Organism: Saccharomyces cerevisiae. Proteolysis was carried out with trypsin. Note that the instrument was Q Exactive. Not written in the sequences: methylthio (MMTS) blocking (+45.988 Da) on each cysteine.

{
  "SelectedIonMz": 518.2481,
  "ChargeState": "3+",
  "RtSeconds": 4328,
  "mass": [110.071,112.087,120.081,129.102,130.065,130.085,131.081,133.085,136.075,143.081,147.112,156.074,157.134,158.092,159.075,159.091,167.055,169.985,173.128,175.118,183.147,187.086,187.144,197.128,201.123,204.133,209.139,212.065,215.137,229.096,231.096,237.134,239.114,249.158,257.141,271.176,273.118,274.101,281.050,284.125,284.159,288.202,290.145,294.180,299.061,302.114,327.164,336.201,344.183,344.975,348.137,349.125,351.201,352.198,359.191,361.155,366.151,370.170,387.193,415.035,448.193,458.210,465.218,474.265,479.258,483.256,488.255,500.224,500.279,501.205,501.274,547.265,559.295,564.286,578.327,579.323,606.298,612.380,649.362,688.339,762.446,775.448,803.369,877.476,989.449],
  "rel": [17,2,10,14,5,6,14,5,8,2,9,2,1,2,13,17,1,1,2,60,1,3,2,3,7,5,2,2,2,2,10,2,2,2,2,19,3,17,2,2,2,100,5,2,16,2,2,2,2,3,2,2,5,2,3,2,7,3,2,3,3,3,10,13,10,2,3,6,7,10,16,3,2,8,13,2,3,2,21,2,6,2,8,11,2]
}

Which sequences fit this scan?
NNHVVWDEAHFGK
ID confidence: near certain, 99%

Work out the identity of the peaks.
110.07 is H immonium, 120.08 is F immonium, 129.10 is y1-H2O, 130.09 is y1-NH3, 147.11 is y1, 159.09 is W immonium, 204.13 is y2, 212.07 is b2-NH3, 336.20 is int(HVV), 348.14 is b3-H2O, 349.13 is b3-NH3, 351.20 is y3, 366.15 is b3, 448.19 is b4-NH3, 465.22 is b4, 488.26 is y4, 547.27 is b5-NH3, 559.30 is y5, 564.29 is b5, 688.34 is y6, 803.37 is y7, 989.45 is y8

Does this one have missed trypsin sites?
Missed sites: 0.

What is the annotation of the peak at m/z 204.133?
At m/z 204.133: y2, corresponding to the last 2 residues (GK), charge 1+.